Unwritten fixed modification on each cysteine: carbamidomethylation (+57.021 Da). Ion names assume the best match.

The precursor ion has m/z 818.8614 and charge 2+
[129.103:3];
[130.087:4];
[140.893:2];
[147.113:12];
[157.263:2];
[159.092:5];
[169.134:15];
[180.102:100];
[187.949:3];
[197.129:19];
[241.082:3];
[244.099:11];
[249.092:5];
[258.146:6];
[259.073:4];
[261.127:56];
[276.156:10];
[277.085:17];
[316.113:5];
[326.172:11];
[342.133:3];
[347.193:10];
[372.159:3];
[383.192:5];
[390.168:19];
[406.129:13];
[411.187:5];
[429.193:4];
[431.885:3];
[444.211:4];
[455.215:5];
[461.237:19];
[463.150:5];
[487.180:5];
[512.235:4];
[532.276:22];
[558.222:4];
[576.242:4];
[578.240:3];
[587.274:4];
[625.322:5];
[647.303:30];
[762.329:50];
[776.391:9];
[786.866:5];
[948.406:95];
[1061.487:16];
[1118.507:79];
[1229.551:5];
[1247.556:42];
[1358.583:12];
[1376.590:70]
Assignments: y1 = 147.113 | y2 = 276.156 | y3 = 347.193 | y4 = 461.237 | y5 = 532.276 | y6 = 647.303 | y7 = 762.329 | y8 = 948.406 | y9 = 1061.487 | y10 = 1118.507 | y11 = 1247.556 | y12 = 1376.590 | b2 = 261.127 | b3 = 390.168 | b5 = 576.242 | y1-H2O = 129.103 | y1-NH3 = 130.087 | y2-H2O = 258.146 | y4-NH3 = 444.211 | y11-H2O = 1229.551 | y12-H2O = 1358.583 | b2-CH4SO = 197.129 | b3-CH4SO = 326.172 | b3-H2O = 372.159 | b4-CH4SO = 455.215 | b5-CH4SO = 512.235 | b5-H2O = 558.222 | b6-CH4SO = 625.322 | precursor-CH4SO++ = 786.866 | int M[+15.9949]E-CO = 249.092 | int M[+15.9949]E-H2O = 259.073 | int M[+15.9949]E = 277.085 | int EEG = 316.113 | int M[+15.9949]EE = 406.129 | int M[+15.9949]EEG = 463.150 | imm(W) = 159.092
Peptide matches:
  LM[+15.9949]EEGLWDDANAEK - 99%
Elemental formula: C69H105N17O27S | Mass error: -0.2 ppm | Explained intensity: 79% | Backbone bonds with an ion: 12 of 13 | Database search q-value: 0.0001 | Order taken from the database: L1-M2

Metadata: The study covers Spodoptera frugiperda and Trichoplusia ni. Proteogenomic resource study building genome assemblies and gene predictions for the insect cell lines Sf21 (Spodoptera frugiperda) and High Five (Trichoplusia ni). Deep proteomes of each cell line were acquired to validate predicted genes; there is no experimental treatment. Experimental condition: strain: High Five; material: cells; extract: tryptic peptides, high pH reversed-phase prefractionated; method: MaxQuant Andromeda peak list, HCD FTMS. Proteins were digested with trypsin. These are deconvoluted peaks, so an ion of higher charge, the precursor included, can appear at its 1+ m/z.